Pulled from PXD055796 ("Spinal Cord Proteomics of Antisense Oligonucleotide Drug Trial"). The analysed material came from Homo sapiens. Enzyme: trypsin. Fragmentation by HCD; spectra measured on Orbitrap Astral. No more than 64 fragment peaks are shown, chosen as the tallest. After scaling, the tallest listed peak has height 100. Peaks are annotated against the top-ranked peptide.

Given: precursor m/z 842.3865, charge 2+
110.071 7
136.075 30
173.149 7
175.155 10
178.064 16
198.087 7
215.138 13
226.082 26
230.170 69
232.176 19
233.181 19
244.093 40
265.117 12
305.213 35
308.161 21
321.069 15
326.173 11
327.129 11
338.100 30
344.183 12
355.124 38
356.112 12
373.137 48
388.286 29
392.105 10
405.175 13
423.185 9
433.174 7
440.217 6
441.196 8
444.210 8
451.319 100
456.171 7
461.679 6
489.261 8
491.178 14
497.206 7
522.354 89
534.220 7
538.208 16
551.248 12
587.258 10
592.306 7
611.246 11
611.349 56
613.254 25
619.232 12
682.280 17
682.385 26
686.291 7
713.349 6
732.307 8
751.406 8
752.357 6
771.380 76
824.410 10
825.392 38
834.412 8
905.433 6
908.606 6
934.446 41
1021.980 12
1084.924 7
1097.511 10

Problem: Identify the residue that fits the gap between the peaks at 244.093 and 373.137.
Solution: For a gap of 129.044, the match is glutamate (E), with residue mass 129.043.

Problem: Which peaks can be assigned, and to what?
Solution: [(451.32, "y_1"), (771.38, "y_3"), (611.35, "y_2"), (373.14, "b_3"), (934.45, "y_4"), (244.09, "b_2"), (355.12, "b_3-H2O"), (305.21, "cleaved tag"), (136.08, "immonium Y"), (226.08, "b_2-H2O"), (344.18, "int ELT"), (356.11, "b_3-NH3"), (326.17, "int ELT-H2O"), (1097.51, "y_5"), (587.26, "b_5")]

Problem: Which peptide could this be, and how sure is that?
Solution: ENELTYYC[Carbamidomethyl]C[Carbamidomethyl]K[TMTpro] (99%)